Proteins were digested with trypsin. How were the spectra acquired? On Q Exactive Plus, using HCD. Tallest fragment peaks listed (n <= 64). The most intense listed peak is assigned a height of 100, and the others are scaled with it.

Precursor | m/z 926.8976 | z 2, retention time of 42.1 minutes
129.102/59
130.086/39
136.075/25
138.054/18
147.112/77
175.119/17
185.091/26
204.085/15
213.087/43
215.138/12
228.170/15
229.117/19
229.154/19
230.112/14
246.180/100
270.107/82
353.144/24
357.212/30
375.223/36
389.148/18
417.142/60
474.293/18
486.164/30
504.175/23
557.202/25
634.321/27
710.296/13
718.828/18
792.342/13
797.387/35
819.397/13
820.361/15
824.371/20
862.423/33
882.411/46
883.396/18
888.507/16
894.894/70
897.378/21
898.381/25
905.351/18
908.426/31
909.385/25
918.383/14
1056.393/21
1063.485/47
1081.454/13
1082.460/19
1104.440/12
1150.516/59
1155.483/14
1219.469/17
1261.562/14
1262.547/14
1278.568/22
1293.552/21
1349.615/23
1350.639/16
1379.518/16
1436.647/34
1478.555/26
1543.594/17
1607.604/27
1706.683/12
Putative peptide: [Delta:H(2)C(2)]-DAGM[Oxidation]SAQSHEYC[Carbamidomethyl]VEVK, 0.85 / something unlisted, 0.15
Mass error: +2.1 ppm
Assigned peaks: 129.102 -> y(1)-H2O; 130.086 -> y(1)-NH3; 136.075 -> imm Y; 147.112 -> y(1); 185.091 -> a(2); 213.087 -> b(2); 228.170 -> y(2)-H2O; 229.117 -> internal VE; 229.154 -> y(2)-NH3; 246.180 -> y(2); 270.107 -> b(3); 353.144 -> b(4)-CH4SO; 357.212 -> y(3)-H2O; 375.223 -> y(3); 389.148 -> a(4); 417.142 -> b(4); 474.293 -> y(4); 486.164 -> b(5)-H2O; 504.175 -> b(5); 557.202 -> b(6)-H2O; 634.321 -> y(5); 718.828 -> y(12)(2+); 792.342 -> y(13)(2+); 797.387 -> y(6); 894.894 -> precursor-CH4SO(2+); 908.426 -> y(7)-H2O; 918.383 -> precursor-NH3(2+); 1056.393 -> b(10); 1063.485 -> y(8); 1150.516 -> y(9); 1219.469 -> b(11); 1261.562 -> y(10)-NH3; 1278.568 -> y(10); 1349.615 -> y(11); 1436.647 -> y(12); 1478.555 -> b(13); 1607.604 -> b(14); 1706.683 -> b(15)